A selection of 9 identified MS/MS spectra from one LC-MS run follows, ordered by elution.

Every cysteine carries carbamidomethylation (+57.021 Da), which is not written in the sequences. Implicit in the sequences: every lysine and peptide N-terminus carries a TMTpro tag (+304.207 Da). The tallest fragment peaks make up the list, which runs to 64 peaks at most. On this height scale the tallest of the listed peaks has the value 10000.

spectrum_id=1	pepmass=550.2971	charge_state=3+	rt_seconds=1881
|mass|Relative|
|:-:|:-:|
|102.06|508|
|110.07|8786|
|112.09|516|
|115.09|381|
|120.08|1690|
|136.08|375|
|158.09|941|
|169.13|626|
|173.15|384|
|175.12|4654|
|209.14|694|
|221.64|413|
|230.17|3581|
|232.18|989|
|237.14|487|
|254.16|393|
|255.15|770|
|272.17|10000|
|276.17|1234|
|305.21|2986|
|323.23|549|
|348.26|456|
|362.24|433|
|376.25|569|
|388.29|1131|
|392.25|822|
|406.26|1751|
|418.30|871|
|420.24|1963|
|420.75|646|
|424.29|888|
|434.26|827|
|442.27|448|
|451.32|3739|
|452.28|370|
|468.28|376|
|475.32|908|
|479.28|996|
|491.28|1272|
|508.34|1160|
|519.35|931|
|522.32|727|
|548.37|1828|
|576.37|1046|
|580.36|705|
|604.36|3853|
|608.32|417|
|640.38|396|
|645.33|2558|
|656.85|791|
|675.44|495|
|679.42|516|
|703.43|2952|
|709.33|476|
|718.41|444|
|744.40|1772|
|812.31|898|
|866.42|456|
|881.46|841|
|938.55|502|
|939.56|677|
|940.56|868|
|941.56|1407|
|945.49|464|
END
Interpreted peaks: Imm-E = 102.06 | Imm-H = 110.07 | Imm-R-NH3 = 112.09 | y_1-NH3 = 158.09 | y_1 = 175.12 | y_2 = 276.17 | intact tag = 305.21 | a_1 = 406.26 | b_5^2 = 420.75 | b_1 = 434.26 | b_2 = 491.28 | a_3 = 576.37 | b_3 = 604.36 | y_6-CH4SO = 645.33 | a_4 = 675.44 | b_4 = 703.43 | y_6 = 709.33 | y_7-CH4SO = 744.40 | y_8-CH4SO = 881.46 | b_6 = 939.56 | b_6 13C = 940.56
Suggested sequence: EGLVHVSQM[Oxidation]ATR at M+1
Probability correct: 98%
Close rivals: none
Chemical formula: C63[13C]7H119N19[15N]2O22S

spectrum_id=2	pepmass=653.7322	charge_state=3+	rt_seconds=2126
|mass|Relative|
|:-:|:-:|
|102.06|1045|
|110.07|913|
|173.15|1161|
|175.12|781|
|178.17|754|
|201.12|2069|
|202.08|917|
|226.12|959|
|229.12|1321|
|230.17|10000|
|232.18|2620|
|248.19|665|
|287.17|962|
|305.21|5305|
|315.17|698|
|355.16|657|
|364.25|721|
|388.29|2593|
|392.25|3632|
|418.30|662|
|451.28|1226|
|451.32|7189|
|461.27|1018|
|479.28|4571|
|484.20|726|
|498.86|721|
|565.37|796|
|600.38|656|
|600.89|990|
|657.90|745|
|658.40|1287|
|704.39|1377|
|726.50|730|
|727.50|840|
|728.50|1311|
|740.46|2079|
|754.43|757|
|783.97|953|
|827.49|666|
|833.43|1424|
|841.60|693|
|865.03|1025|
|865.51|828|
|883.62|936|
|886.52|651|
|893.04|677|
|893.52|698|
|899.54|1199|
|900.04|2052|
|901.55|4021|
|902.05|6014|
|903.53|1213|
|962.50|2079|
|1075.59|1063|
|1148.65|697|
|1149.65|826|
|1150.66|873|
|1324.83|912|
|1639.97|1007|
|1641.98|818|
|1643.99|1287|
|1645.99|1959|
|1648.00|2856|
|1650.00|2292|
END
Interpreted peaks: Imm-E = 102.06 | intact tag = 305.21 | PQE internal = 355.16 | a_1 = 364.25 | b_1 = 392.25 | a_2 = 451.28 | y_1 = 451.32 | b_2-H2O = 461.27 | b_2 = 479.28 | PQEE internal = 484.20 | y_3^2 = 498.86 | b_4 = 704.39 | y_7^2 = 740.46 | b_8^2 = 754.43 | y_8^2 = 783.97 | b_5 = 833.43 | y_2 = 883.62
Suggested sequence: SSPQEEIKK at M+1
Probability correct: 99%
Close rivals: none
Chemical formula: C68[13C]21H151N15[15N]6O26

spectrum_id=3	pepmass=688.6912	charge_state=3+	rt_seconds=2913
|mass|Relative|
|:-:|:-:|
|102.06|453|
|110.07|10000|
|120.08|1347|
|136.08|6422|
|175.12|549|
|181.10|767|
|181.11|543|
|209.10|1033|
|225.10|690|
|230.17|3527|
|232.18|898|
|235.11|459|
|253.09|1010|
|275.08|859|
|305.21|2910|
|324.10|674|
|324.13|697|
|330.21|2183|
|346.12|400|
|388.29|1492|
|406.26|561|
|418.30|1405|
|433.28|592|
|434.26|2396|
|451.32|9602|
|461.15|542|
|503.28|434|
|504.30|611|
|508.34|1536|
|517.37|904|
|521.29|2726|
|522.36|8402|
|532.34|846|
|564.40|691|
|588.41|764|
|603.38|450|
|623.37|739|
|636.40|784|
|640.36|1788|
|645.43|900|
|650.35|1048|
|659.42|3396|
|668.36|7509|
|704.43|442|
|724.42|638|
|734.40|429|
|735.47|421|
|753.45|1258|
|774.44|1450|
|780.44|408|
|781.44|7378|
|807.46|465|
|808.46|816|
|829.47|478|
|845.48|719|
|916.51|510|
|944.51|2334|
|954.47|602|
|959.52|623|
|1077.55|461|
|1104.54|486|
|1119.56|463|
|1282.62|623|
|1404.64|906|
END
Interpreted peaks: Imm-E = 102.06 | Imm-H = 110.07 | Imm-F = 120.08 | Imm-Y = 136.08 | HA-CO internal = 181.11 | HA internal = 209.10 | DH-CO internal = 225.10 | SF internal = 235.11 | DH internal = 253.09 | CN internal = 275.08 | intact tag = 305.21 | YC internal = 324.10 | ADH internal = 324.13 | y_3^2 = 330.21 | CNA internal = 346.12 | a_1 = 406.26 | b_1 = 434.26 | y_1 = 451.32 | CNAD internal = 461.15 | b_2-H2O = 503.28 | b_2 = 521.29 | y_2 = 522.36 | a_3 = 640.36 | b_3-H2O = 650.35 | y_3 = 659.42 | b_3 = 668.36 | a_4 = 753.45 | y_4 = 774.44 | b_4 = 781.44 | y_5 = 845.48 | a_5 = 916.51 | b_5 = 944.51 | y_6 = 959.52 | b_6 = 1104.54 | y_7 = 1119.56 | y_8 = 1282.62 | b_9 = 1404.64
Suggested sequence: ESFIYCNADHAK at M+1
Probability correct: 99%
Close rivals: none
Chemical formula: C79[13C]14H141N19[15N]4O27S

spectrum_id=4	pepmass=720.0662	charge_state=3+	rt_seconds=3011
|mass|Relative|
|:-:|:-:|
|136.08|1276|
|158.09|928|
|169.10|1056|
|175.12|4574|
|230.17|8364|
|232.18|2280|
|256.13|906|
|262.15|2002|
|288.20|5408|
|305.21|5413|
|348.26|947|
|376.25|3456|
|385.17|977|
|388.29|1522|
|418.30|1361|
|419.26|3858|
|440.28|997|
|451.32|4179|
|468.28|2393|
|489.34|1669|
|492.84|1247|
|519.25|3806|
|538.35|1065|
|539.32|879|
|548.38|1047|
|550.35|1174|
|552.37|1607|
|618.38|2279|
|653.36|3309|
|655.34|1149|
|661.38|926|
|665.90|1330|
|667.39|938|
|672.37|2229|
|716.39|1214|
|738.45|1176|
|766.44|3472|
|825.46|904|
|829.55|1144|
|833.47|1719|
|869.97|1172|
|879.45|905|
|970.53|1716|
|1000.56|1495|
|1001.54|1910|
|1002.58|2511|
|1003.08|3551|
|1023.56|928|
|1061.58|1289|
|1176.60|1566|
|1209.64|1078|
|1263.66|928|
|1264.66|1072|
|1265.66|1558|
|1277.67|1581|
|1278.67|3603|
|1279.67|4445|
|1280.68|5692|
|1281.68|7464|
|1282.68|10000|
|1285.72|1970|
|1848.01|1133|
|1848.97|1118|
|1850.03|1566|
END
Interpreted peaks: Imm-Y = 136.08 | y_1-NH3 = 158.09 | y_1 = 175.12 | y_2 = 262.15 | intact tag = 305.21 | b_1 = 419.26 | y_4 = 519.25 | b_4 = 716.39 | y_12^2 = 869.97 | b_5 = 879.45
Suggested sequence: NPEAYVLKDQESR at M+1
Probability correct: 85%
Close rivals: none
Chemical formula: C82[13C]14H155N21[15N]4O30

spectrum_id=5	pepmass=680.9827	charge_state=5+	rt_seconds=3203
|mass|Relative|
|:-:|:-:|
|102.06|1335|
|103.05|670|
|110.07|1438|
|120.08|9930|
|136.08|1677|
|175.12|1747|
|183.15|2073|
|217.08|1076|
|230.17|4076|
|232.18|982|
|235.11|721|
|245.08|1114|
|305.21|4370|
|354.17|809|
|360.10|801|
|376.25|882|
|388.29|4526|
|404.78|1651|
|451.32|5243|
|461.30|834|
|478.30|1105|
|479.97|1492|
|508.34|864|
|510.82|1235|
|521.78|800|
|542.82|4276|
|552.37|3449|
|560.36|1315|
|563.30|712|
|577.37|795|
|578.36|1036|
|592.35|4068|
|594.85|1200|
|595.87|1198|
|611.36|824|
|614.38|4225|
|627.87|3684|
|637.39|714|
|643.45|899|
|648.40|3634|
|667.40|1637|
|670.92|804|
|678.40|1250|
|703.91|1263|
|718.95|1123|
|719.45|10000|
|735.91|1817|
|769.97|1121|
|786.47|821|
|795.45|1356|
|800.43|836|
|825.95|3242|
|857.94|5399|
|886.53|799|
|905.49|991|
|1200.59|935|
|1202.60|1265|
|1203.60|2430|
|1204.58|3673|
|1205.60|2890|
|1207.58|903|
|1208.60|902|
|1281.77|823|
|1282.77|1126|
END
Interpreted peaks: Imm-E = 102.06 | Imm-F = 120.08 | TD internal = 217.08 | DE internal = 245.08 | intact tag = 305.21 | DED internal = 360.10 | b_1 = 376.25 | b_2^2 = 404.78 | y_1 = 451.32 | b_3^2 = 478.30 | y_7^3 = 479.97 | b_4^2 = 542.82 | y_2 = 552.37 | b_5^2 = 592.35 | y_5^2 = 614.38 | b_6^2 = 627.87 | PIK internal = 643.45 | y_3 = 667.40 | y_6^2 = 670.92 | b_7^2 = 678.40 | y_7^2 = 719.45 | b_8^2 = 735.91 | y_8^2 = 769.97 | y_4 = 795.45 | b_9^2 = 800.43 | b_10^2 = 857.94 | PIKQD internal = 886.53
Suggested sequence: AKM[Oxidation]EVATDEDFTPIKQDTK at M+1
Probability correct: 99%
Close rivals: none
Chemical formula: C125[13C]28H251N27[15N]8O47S

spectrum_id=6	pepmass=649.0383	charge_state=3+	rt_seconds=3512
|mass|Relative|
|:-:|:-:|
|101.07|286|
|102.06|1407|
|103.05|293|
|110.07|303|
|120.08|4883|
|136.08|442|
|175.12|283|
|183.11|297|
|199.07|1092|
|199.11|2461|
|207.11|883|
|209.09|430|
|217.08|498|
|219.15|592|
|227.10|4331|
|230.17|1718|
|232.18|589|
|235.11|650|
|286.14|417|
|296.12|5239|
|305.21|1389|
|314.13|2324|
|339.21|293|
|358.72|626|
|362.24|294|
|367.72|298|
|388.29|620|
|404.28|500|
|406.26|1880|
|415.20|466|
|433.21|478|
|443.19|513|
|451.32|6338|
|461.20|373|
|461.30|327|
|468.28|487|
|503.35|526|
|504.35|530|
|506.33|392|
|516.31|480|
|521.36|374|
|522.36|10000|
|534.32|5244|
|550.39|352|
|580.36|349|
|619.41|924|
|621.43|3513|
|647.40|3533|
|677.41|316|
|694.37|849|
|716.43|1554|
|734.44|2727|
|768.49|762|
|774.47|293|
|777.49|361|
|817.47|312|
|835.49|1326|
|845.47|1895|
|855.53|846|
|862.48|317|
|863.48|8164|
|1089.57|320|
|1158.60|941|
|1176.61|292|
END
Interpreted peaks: Imm-Q = 101.07 | Imm-E = 102.06 | Imm-F = 120.08 | SE-H2O internal = 199.07 | EP-CO internal = 199.11 | SF-CO internal = 207.11 | EP-H2O internal = 209.09 | SE internal = 217.08 | EP internal = 227.10 | SF internal = 235.11 | SEP-H2O internal = 296.12 | intact tag = 305.21 | SEP internal = 314.13 | b_1 = 406.26 | y_1 = 451.32 | PESF internal = 461.20 | a_2 = 506.33 | b_2-H2O = 516.31 | y_2 = 522.36 | b_2 = 534.32 | a_3 = 619.41 | y_3 = 621.43 | b_3 = 647.40 | b_4-H2O = 716.43 | b_4 = 734.44 | y_4 = 768.49 | a_5 = 835.49 | b_5-H2O = 845.47 | y_5 = 855.53 | b_5 = 863.48 | b_7 = 1089.57 | b_8-H2O = 1158.60 | b_8 = 1176.61
Suggested sequence: TQISEPESFVAK at M+1
Probability correct: 99%
Close rivals: none
Chemical formula: C75[13C]14H144N16[15N]4O27

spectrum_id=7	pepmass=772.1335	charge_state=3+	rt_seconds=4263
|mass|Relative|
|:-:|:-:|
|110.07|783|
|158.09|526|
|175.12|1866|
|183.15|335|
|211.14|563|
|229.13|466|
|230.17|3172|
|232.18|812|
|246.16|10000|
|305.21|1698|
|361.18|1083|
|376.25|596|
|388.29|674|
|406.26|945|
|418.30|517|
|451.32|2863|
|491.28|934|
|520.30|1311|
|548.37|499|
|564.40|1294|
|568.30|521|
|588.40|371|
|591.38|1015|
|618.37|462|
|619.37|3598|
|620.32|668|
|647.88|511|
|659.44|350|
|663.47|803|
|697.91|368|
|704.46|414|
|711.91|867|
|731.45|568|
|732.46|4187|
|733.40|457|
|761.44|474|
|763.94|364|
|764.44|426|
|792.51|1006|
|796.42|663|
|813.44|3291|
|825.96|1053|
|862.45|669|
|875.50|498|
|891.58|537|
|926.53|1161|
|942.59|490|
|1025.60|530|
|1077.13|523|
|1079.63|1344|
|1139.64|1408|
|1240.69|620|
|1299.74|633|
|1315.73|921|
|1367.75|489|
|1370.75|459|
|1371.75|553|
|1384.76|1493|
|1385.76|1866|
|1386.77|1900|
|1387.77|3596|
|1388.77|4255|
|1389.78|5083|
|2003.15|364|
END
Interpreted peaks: intact tag = 305.21 | b_1 = 376.25 | y_1 = 451.32 | b_2 = 491.28 | y_2 = 564.40 | b_3 = 620.32 | b_6^2 = 647.88 | y_3 = 663.47 | b_7^2 = 711.91 | b_4 = 733.40 | b_8^2 = 761.44 | y_4 = 792.51 | b_9^2 = 825.96 | b_5 = 862.45 | b_10^2 = 875.50 | y_5 = 891.58
Suggested sequence: ADELEKQVEVLK at M+1
Probability correct: 99%
Close rivals: none
Chemical formula: C85[13C]21H180N18[15N]6O31

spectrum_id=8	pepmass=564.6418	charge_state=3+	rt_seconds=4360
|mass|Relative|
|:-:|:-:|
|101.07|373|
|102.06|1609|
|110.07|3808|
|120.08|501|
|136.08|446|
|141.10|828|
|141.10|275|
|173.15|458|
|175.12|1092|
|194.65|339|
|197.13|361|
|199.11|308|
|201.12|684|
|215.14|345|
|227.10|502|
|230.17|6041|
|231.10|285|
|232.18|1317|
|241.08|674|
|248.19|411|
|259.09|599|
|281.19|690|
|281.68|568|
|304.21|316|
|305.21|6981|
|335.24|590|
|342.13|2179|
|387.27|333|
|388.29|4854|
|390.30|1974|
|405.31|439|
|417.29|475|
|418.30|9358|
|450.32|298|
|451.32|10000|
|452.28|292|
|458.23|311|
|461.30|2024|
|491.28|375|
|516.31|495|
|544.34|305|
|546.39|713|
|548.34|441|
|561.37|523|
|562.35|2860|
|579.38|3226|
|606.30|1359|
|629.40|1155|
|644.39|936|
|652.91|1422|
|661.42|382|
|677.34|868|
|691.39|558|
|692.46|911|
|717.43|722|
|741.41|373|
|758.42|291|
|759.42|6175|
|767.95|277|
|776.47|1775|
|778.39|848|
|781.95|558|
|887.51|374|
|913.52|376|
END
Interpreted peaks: Imm-E = 102.06 | Imm-H = 110.07 | Imm-F = 120.08 | y_1 = 175.12 | intact tag = 305.21 | y_3 = 387.27 | b_6^2 = 458.23 | b_2 = 491.28 | y_4 = 516.31 | b_3 = 606.30 | y_5 = 629.40 | b_4 = 677.34 | y_6 = 776.47 | b_5 = 778.39 | y_7 = 913.52
Suggested sequence: ADDATHFLEVIR at M+1
Probability correct: 90%
Close rivals: none
Chemical formula: C69[13C]7H120N18[15N]2O23 | From protein: Clathrin heavy chain 2 (CHC2, Q0WLB5)

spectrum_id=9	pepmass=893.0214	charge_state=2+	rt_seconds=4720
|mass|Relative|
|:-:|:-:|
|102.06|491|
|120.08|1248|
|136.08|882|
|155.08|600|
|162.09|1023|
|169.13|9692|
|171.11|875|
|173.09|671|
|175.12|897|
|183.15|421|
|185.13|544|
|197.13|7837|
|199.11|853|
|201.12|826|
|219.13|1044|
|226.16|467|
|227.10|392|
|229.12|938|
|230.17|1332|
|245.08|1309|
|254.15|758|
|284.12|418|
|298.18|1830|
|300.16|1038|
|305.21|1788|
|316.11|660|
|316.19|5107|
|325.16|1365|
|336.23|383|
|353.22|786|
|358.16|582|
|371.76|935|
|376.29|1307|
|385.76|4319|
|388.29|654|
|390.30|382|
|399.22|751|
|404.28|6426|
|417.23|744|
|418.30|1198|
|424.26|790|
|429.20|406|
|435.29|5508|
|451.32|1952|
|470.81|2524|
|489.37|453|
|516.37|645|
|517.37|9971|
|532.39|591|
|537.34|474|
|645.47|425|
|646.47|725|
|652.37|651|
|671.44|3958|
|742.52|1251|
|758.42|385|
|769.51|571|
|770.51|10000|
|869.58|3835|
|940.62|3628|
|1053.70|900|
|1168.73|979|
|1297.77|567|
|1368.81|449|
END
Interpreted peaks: y_1-H2O = 102.06 | PG internal = 155.08 | PV-CO internal = 169.13 | VA internal = 171.11 | AT internal = 173.09 | AL internal = 185.13 | PV internal = 197.13 | TP internal = 199.11 | y_2-H2O = 201.12 | y_2 = 219.13 | LD internal = 229.12 | DE internal = 245.08 | PGV internal = 254.15 | y_3-H2O = 298.18 | ALD internal = 300.16 | intact tag = 305.21 | DEA internal = 316.11 | y_3 = 316.19 | PGVV internal = 353.22 | LDE internal = 358.16 | a_1 = 376.29 | y_4-H2O = 399.22 | b_1 = 404.28 | y_4 = 417.23 | PGVVA internal = 424.26 | ALDE internal = 429.20 | a_2 = 489.37 | b_2 = 517.37 | PGVVAL internal = 537.34 | b_4 = 671.44 | a_5 = 742.52 | b_5 = 770.51 | b_6 = 869.58 | b_7 = 940.62 | b_8 = 1053.70 | b_9 = 1168.73 | b_10 = 1297.77 | b_11 = 1368.81
Suggested sequence: VLPGVVALDEATPVT
Probability correct: 99%
Close rivals: none
Chemical formula: C75[13C]7H138N16[15N]2O25 | Error: +1.5 ppm

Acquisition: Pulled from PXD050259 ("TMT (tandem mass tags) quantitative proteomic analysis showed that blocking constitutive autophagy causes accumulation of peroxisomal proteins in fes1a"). The sample was prepared from Arabidopsis thaliana. Protease used: trypsin. Run on Q Exactive HF, fragmented with HCD.